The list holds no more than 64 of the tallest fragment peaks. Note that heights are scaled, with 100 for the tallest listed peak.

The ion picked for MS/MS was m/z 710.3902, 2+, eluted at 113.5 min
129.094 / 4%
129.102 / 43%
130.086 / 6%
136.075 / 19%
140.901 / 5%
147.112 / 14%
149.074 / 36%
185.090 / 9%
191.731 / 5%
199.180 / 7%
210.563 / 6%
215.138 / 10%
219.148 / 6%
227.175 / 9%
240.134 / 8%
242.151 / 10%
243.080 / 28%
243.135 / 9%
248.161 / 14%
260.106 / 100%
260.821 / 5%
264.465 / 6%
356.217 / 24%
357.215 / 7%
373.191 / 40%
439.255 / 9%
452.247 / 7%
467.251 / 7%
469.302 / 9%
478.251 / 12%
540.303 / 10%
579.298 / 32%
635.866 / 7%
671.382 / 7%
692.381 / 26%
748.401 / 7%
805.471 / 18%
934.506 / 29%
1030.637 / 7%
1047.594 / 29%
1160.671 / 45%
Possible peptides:
1. MQLLEIITTEKT, secure
Monoisotopic mass: 1418.7691 Da | Error: -2.3 ppm | Matched intensity: 66% | Backbone bonds with an ion: 8 of 11 | Species: Homo sapiens | Neutral mass: 1418.766 Da | Specificity: one end was not made by the enzyme | Residues whose order the peaks leave open: M1-Q2, T9-E10, K11-T12
Fragment matches: 199.18 (LL-CO internal) | 215.14 (IT internal) | 227.18 (LL internal) | 242.15 (QL internal) | 243.08 (b2-NH3) | 243.14 (LE internal) | 248.16 (y2) | 260.11 (b2) | 356.22 (LLE internal) | 373.19 (b3) | 469.30 (LLEI internal) | 478.25 (y4) | 579.30 (y5) | 635.87 (y11-H2O(2+)) | 692.38 (y6) | 805.47 (y7) | 934.51 (y8) | 1047.59 (y9) | 1160.67 (y10)

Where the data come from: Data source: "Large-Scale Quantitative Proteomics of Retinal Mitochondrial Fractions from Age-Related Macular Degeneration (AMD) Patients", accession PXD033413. The biological material was derived from Homo sapiens. Sample conditions: material: retinal pigment epithelium, organelle-enriched fraction; clinical group: early AMD (Minnesota Grading System stage 2). Proteins were digested with trypsin. MS/MS acquired on Orbitrap Fusion Lumos.